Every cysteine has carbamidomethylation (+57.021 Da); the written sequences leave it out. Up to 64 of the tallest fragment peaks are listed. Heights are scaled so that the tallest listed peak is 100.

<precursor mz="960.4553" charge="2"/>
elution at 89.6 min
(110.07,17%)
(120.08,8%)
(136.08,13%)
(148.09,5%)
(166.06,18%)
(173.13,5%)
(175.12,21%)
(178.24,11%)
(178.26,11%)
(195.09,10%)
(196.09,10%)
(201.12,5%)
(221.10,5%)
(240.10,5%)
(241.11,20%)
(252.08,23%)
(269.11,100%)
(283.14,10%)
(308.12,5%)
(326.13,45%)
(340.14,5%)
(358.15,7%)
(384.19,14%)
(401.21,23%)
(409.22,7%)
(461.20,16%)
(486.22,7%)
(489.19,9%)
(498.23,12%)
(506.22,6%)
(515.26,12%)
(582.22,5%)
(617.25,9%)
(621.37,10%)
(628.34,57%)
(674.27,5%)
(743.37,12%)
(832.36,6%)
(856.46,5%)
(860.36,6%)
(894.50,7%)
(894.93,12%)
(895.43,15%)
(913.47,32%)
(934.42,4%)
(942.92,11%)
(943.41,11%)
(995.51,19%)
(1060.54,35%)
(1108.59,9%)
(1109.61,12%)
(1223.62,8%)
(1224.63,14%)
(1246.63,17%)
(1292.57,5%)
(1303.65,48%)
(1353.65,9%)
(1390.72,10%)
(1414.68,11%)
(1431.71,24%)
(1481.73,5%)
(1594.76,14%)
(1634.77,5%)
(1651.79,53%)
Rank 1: MHGYQGWFGLDINPER (90%)
PTMs: none | Calculated mass: 1918.8785 Da | Precursor mass error: +9.2 ppm | Explained intensity: 72% | Residues whose order the peaks leave open: P14-E15
Identified fragments:
110.07: H immonium
120.08: F immonium
136.08: Y immonium
175.12: y1
195.09: HG internal
241.11: a2
269.11: b2
308.12: b3-H2O
326.13: b3
358.15: HGY internal
384.19: y3-NH3
401.21: y3
461.20: a4
489.19: b4
498.23: y4-NH3
515.26: y4
617.25: b5
628.34: y5
674.27: b6
743.37: y6
856.46: y7
860.36: b7
894.93: y15^2+
895.43: y15^2+ iso1
913.47: y8
1060.54: y9
1246.63: y10
1292.57: b11
1303.65: y11
1414.68: y12-NH3
1431.71: y12
1594.76: y13
1634.77: y14-NH3
1651.79: y14

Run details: Source organism: Moorella thermoacetica ATCC 39073. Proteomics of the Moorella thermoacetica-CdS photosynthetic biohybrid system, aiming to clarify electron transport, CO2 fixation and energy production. Sample details: strain: ATCC 39073. The protein sample was treated with trypsin for digestion. Fragmentation: HCD; instrument: Orbitrap Fusion Lumos.